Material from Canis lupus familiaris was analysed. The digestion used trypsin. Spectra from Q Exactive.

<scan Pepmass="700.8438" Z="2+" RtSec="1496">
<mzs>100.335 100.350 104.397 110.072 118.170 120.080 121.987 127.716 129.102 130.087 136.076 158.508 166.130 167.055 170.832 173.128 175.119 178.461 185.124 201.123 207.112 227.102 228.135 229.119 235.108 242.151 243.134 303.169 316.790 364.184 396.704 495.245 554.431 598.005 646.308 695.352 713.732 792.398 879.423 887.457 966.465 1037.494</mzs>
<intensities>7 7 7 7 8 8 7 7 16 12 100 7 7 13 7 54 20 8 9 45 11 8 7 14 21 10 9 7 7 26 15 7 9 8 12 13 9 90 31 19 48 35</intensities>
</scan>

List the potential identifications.
SLYASSPGGAYATR, 99%

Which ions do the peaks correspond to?
  136.076 Y immonium
  173.128 a(2)
  175.119 y(1)
  201.123 b(2)
  207.112 int YA-CO
  235.108 int YA
  364.184 b(3)
  396.704 y(8)++
  695.352 y(7)
  792.398 y(8)
  879.423 y(9)
  966.465 y(10)
  1037.494 y(11)

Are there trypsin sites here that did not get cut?
Zero missed sites.

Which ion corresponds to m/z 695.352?
The peak at m/z 695.352 belongs to y(7), i.e. the last 7 residues (GGAYATR), charge 1+.